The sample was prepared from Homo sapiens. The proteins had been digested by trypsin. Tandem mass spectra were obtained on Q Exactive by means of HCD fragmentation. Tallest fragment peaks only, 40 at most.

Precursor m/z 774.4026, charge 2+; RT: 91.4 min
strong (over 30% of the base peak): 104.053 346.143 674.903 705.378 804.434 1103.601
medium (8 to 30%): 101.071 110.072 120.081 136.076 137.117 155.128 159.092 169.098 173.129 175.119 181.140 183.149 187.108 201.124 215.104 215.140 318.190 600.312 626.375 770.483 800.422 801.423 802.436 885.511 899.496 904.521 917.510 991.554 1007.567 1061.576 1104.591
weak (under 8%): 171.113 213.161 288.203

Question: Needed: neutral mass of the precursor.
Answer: The calculation (m/z − 1.00728) × 2 returns 1546.791 Da.

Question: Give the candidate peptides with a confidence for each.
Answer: VDMVWIVGGSSVYK(+8.01)
Probability correct: 99%

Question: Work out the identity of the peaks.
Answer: 104.053 -> M immonium, 136.076 -> Y immonium, 137.117 -> y1-H2O, 155.128 -> y1, 159.092 -> W immonium, 187.108 -> a2, 215.104 -> b2, 318.190 -> y2, 346.143 -> b3, 705.378 -> y7, 804.434 -> y8, 899.496 -> y9-H2O, 917.510 -> y9, 1103.601 -> y10

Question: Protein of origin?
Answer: Dihydrofolate reductase (DHFR, P00374), residues 110 to 123.

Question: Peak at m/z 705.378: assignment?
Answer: The peak at m/z 705.378 is assigned to y7, which represents the last 7 residues (GGSSVYK), charge 1+.

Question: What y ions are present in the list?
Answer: y1, y2, y7, y8, y9 and y10.

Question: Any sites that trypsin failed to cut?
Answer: No missed cleavages.